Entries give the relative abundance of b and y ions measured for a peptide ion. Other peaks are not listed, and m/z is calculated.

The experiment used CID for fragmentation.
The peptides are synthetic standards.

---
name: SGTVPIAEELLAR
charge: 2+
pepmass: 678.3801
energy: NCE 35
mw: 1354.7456
msms:
  246.108: 5  # b3
  345.177: 8  # b4
  359.240: 2  # y3
  472.324: 2  # y4
  506.295: 27  # y9^2
  555.314: 10  # b6
  601.367: 2  # y5
  626.351: 2  # b7
  730.409: 4  # y6
  801.446: 9  # y7
  914.531: 3  # y8
  997.520: 1  # b10
  1011.583: 100  # y9
  1110.604: 3  # b11
  1181.641: 1  # b12

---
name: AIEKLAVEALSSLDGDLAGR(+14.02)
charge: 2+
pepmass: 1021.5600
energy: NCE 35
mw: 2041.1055
msms:
  314.171: 1  # b3
  317.193: 1  # y3
  430.277: 15  # y4
  442.266: 5  # b4
  545.304: 1  # y5
  555.350: 13  # b5
  594.815: 1  # y12^2
  602.326: 40  # y6
  626.387: 12  # b6
  717.353: 33  # y7
  725.456: 32  # b7
  830.437: 23  # y8
  854.498: 27  # b8
  864.978: 10  # y17^2
  898.986: 3  # b18^2
  917.469: 55  # y9
  925.535: 27  # b9
  929.499: 8  # y18^2
  986.042: 4  # y19^2
  1004.501: 100  # y10
  1038.619: 35  # b10
  1117.585: 53  # y11
  1125.651: 31  # b11
  1188.622: 65  # y12
  1212.683: 7  # b12
  1317.664: 69  # y13
  1325.767: 14  # b13
  1416.733: 34  # y14
  1440.794: 32  # b14
  1487.770: 42  # y15
  1497.816: 2  # b15
  1600.854: 18  # y16
  1612.843: 15  # b16
  1725.927: 4  # b17
  1796.964: 7  # b18
  1853.985: 3  # b19

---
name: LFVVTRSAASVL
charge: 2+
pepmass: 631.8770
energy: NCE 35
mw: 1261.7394
msms:
  231.170: 17  # y2
  261.160: 21  # b2
  318.202: 17  # y3
  360.228: 17  # b3
  389.239: 21  # y4
  437.761: 3  # b8^2
  452.267: 3  # y9^2
  459.297: 10  # b4
  460.277: 10  # y5
  473.279: 14  # b9^2
  501.801: 7  # y10^2
  516.795: 38  # b10^2
  547.309: 10  # y6
  560.344: 10  # b5
  566.330: 100  # b11^2
  575.335: 66  # y11^2
  703.410: 14  # y7
  716.445: 21  # b6
  803.477: 10  # b7
  804.457: 34  # y8
  874.515: 72  # b8
  903.526: 34  # y9
  945.552: 93  # b9
  1002.594: 38  # y10
  1032.584: 62  # b10
  1131.652: 14  # b11

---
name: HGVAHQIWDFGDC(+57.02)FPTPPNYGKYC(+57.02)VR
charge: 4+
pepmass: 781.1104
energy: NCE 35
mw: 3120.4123
msms:
  251.630: 3  # b5^2
  294.156: 2  # b3
  315.659: 19  # b6^2
  363.192: 2  # y5^2
  365.193: 3  # b4
  372.201: 19  # b7^2
  386.190: 2  # y9^3
  397.861: 2  # b10^3
  416.868: 1  # b11^3
  434.218: 2  # y3
  452.224: 2  # y11^3
  455.211: 2  # b12^3
  465.241: 10  # b8^2
  473.234: 2  # y7^2
  484.575: 8  # y12^3
  502.252: 11  # b5
  508.554: 2  # b13^3
  522.754: 20  # b9^2
  530.256: 4  # y8^2
  533.598: 2  # y13^3
  557.577: 2  # b14^3
  578.782: 4  # y9^2
  586.941: 6  # y14^3
  589.928: 1  # b15^3
  596.288: 24  # b10^2
  597.281: 9  # y4
  623.611: 3  # b16^3
  624.799: 9  # b11^2
  625.284: 8  # y15^3
  627.308: 100  # y10^2
  630.311: 11  # b6
  644.291: 3  # y16^3
  655.962: 4  # b17^3
  677.832: 7  # y11^2
  682.313: 27  # b12^2
  688.312: 3  # b18^3
  693.313: 11  # y17^3
  725.376: 9  # y5
  726.359: 62  # y12^2
  731.656: 10  # y18^3
  743.395: 33  # b7
  762.328: 43  # b13^2
  793.682: 5  # y19^3
  799.893: 29  # y13^2
  831.377: 2  # y20^3
  835.862: 57  # b14^2
  842.387: 3  # b22^3
  874.063: 5  # y21^3
  879.908: 37  # y14^2
  884.388: 6  # b15^2
  896.741: 3  # b23^3
  919.749: 4  # y22^3
  929.474: 10  # b8
  934.912: 8  # b16^2
  937.422: 21  # y15^2
  943.428: 5  # y23^3
  945.461: 4  # y7
  950.085: 4  # b24^3
  965.932: 50  # y16^2
  976.451: 5  # y24^3
  983.107: 2  # b25^3
  983.439: 3  # b17^2
  995.458: 16  # y25^3
  1031.965: 2  # b18^2
  1039.467: 37  # y17^2
  1044.501: 12  # b9
  1059.504: 7  # y8
  1088.987: 7  # b19^2
  1096.980: 35  # y18^2
  1156.557: 4  # y9
  1190.020: 46  # y19^2
  1191.569: 31  # b10
  1199.029: 1  # b21^2
  1246.562: 12  # y20^2
  1248.591: 2  # b11
  1253.609: 10  # y10
  1310.591: 2  # y21^2
  1354.657: 2  # y11
  1363.618: 2  # b12
  1451.710: 2  # y12
  1670.717: 1  # b14

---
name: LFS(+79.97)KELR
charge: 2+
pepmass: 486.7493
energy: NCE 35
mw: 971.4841
msms:
  175.119: 9  # y1
  261.160: 16  # b2
  288.203: 100  # y2
  356.673: 23  # y5^2
  399.694: 2  # b6^2
  417.246: 18  # y3
  428.158: 26  # b3
  430.207: 8  # y6^2
  545.341: 23  # y4
  556.253: 7  # b4
  685.296: 47  # b5
  712.339: 25  # y5
  798.380: 6  # b6
  859.407: 2  # y6

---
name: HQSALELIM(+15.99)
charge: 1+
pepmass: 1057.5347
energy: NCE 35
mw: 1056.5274
msms:
  424.194: 2  # b4
  521.264: 1  # y4
  537.278: 9  # b5
  634.348: 1  # y5
  666.321: 19  # b6
  705.385: 1  # y6
  779.405: 44  # b7
  792.417: 4  # y7
  892.489: 100  # b8
  920.476: 5  # y8

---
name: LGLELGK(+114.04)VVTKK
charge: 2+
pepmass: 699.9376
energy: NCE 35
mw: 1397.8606
msms:
  275.208: 6  # y2
  284.197: 6  # b3
  376.255: 21  # y3
  413.239: 23  # b4
  437.279: 2  # y7^2
  475.324: 18  # y4
  493.821: 15  # y8^2
  512.313: 4  # b9^2
  526.324: 8  # b5
  558.343: 22  # y9^2
  574.392: 20  # y5
  583.345: 4  # b6
  614.885: 42  # y10^2
  626.885: 6  # b11^2
  643.396: 52  # y11^2
  816.530: 17  # y6
  825.483: 13  # b7
  873.552: 100  # y7
  924.551: 22  # b8
  986.636: 55  # y8
  1023.620: 30  # b9
  1115.678: 15  # y9
  1124.667: 19  # b10
  1252.762: 10  # b11
  1285.784: 2  # y11

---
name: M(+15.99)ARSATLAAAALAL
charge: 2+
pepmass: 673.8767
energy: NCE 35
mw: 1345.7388
msms:
  316.223: 1  # y3
  445.232: 2  # b9^2
  458.297: 1  # y5
  480.750: 13  # b10^2
  516.269: 53  # b11^2
  529.334: 2  # y6
  572.811: 73  # b12^2
  600.372: 8  # y7
  608.329: 100  # b13^2
  747.382: 1  # b7
  818.419: 2  # b8
  889.456: 3  # b9
  960.493: 3  # b10
  1031.530: 6  # b11

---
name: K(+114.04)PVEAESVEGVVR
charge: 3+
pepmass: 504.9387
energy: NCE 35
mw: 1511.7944
msms:
  175.119: 6  # y1
  187.132: 2  # y3^2
  274.187: 10  # y2
  280.164: 4  # y5^2
  320.177: 2  # b5^2
  329.698: 9  # y6^2
  340.198: 1  # b2
  373.256: 25  # y3
  384.698: 10  # b6^2
  428.214: 9  # b7^2
  430.277: 89  # y4
  437.735: 2  # y8^2
  439.266: 5  # b3
  473.254: 2  # y9^2
  477.748: 52  # b8^2
  537.775: 1  # y10^2
  542.269: 53  # b9^2
  559.320: 100  # y5
  568.309: 5  # b4
  570.780: 12  # b10^2
  587.309: 1  # y11^2
  620.314: 8  # b11^2
  639.346: 5  # b5
  658.388: 8  # y6
  669.849: 6  # b12^2
  745.420: 8  # y7
  768.389: 11  # b6
  855.421: 7  # b7
  954.489: 4  # b8

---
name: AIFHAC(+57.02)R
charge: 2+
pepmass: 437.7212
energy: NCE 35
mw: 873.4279
msms:
  175.119: 5  # y1
  185.128: 7  # b2
  272.126: 20  # y4^2
  332.197: 2  # b3
  335.150: 5  # y2
  345.661: 100  # y5^2
  402.203: 7  # y6^2
  406.187: 29  # y3
  469.256: 6  # b4
  540.293: 4  # b5
  543.246: 27  # y4
  690.314: 35  # y5
  700.324: 3  # b6